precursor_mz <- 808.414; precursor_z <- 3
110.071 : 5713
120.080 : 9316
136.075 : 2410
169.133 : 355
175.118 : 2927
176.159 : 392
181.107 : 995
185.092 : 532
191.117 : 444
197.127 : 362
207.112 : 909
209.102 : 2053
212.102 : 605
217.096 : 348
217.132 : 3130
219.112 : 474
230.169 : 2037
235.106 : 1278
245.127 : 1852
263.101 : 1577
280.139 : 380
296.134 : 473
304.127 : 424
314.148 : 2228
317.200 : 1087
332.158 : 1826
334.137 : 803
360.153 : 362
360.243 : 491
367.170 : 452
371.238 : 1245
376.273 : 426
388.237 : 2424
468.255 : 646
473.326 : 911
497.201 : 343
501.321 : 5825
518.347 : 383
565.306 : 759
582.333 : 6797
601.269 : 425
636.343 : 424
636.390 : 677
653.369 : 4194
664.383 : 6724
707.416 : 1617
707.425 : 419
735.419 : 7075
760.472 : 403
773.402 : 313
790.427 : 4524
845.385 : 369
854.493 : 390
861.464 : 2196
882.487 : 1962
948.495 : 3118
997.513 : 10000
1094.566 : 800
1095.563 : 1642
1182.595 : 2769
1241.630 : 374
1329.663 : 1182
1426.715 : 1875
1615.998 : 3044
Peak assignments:
imm(H)	110.071
imm(F)	120.080
imm(Y)	136.075
int. PV-28	169.133
y1	175.118
int. AH-28	181.107
int. AF-28	191.117
int. PV	197.127
int. YA-28	207.112
int. AH	209.102
int. PN	212.102
int. PF-28	217.132
int. AF	219.112
intact tag	230.169
int. YA	235.106
int. PF	245.127
int. FD	263.101
int. AHA	280.139
int. SAH	296.134
int. PFS-18	314.148
b1	317.200
int. PFS	332.158
int. AFD	334.137
int. FDP	360.153
a2	360.243
int. SAHA	367.170
y3	371.238
b2	388.237
y4-17	468.255
a3	473.326
int. YAFD	497.201
b3	501.321
y5-17	565.306
y5	582.333
y6-17	636.343
a4	636.390
y6	653.369
b4	664.383
a5	707.425
b5	735.419
y7-17	773.402
y7	790.427
a6	854.493
y8	861.464
b6	882.487
y9	948.495
b7	997.513
b8	1094.566
y10	1095.563
y11	1182.595
b9	1241.630
y12	1329.663
y13	1426.715
Peptide: [+229.1629]-SALYAFDPFSFSAHAPNPVR (confidence 99%)
PTMs: a TMT 6/10/11-plex tag on the N-terminus | Cleavages seen: 17 of 19 | From protein: Endothelin-converting enzyme 1 (NEMVEDRAFT_v1g135094, A7SWD5) | Protein positions: 472-491 | Organism: Nematostella vectensis | Observed mass: 2422.220 Da | Residues the ladder does not order: P16-N17, P18-V19

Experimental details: Source organism: Nematostella vectensis. The sample: material: decellularized mesoglea (extracellular matrix). Proteolytic enzyme: trypsin. The spectra were recorded on Q Exactive.